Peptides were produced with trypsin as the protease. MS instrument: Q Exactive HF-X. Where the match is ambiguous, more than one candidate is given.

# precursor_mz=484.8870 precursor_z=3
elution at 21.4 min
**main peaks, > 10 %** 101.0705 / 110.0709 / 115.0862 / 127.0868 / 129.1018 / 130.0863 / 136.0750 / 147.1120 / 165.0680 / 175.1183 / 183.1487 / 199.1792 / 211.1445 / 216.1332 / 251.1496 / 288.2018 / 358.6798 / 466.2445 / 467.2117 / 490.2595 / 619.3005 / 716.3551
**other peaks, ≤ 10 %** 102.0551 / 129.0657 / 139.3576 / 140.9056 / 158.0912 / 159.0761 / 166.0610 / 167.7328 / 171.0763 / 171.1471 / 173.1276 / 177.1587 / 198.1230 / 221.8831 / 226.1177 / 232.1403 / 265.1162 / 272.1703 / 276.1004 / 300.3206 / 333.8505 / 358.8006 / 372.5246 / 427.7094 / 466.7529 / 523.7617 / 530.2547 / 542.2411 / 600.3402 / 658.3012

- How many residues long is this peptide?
  Length: 12 residues.

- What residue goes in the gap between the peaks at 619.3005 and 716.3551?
  The separation is 97.0546, consistent with proline (P) at residue mass 97.0528.

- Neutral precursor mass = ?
  1451.639 Da [(m/z − 1.00728) × 3].

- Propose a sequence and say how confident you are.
  M(+15.99)QMDSKPESLDR, 0.90; else MQM(+15.99)DSKPESLDR, 0.10
The peaks do not settle the modification site.

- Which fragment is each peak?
  175.1183	y1
490.2595	y4
619.3005	y5
716.3551	y6
358.6798	y6^2
466.2445	y8^2
523.7617	y9^2
276.1004	b2
158.0912	y1-17
542.2411	internal PESLD
101.0705	imm. Q
102.0551	imm. E

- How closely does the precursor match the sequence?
  The error is +0.5 ppm, given a calculated m/z of 484.8868.

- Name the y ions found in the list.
  y1, y4, y5, y6, y8 and y9.

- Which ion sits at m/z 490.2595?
  The ion y4 gives the peak at m/z 490.2595; it corresponds to the last 4 residues (SLDR), charge 1+.

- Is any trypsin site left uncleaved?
  There are none.